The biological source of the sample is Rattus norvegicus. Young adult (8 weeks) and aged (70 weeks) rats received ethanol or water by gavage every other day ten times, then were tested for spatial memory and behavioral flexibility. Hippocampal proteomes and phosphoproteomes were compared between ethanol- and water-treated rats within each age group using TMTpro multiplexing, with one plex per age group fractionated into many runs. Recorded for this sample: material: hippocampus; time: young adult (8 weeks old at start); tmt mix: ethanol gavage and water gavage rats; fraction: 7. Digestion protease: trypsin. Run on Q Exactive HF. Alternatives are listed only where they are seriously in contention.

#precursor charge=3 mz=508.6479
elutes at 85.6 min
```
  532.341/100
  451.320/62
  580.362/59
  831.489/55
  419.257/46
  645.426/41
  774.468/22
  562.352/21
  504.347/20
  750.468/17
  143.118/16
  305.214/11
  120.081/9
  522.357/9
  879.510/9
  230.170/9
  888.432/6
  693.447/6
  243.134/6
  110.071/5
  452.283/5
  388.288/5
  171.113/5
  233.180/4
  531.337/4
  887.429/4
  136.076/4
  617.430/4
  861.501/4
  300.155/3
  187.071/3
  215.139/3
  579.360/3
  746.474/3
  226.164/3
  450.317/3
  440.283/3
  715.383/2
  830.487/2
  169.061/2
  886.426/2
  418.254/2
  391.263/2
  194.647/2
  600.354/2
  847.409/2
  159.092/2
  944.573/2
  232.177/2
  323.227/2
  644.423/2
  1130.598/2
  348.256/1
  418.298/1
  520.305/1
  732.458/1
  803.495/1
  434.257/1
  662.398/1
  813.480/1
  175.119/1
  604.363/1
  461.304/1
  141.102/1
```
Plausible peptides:
#1 [+304.2071]-NILEGLEK[+304.2071] [99%]
PTMs: a TMTpro tag on the N-terminus and a TMTpro tag on K8
Formula: C56[13C]14H120N12[15N]4O20
Calculated mass: 1522.9216 Da
Intensity explained: 83%
Backbone bonds with an ion: 7 of 7
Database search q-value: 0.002
Protein: Microtubule-associated protein 1B (Map1b, P15205)
Location: 497-504
Peptide ends: one end was not made by the enzyme
Peaks accounted for: y1 (451.320); y1++ (226.164); y2 (580.362); y3 (693.447); y4 (750.468); y5 (879.510); b1 (419.257); b2 (532.341); b3 (645.426); b4 (774.468); b5 (831.489); b6 (944.573); y2-H2O (562.352); y4-H2O (732.458); y5-H2O (861.501); b5-H2O (813.480); a1 (391.263); a2 (504.347); a3 (617.430); a4 (746.474); a5 (803.495); int GL-CO (143.118); int EG-H2O (169.061); int GL (171.113); int EG (187.071); int LE-CO (215.139); int LE (243.134); int LEG (300.155); whole tag (305.214)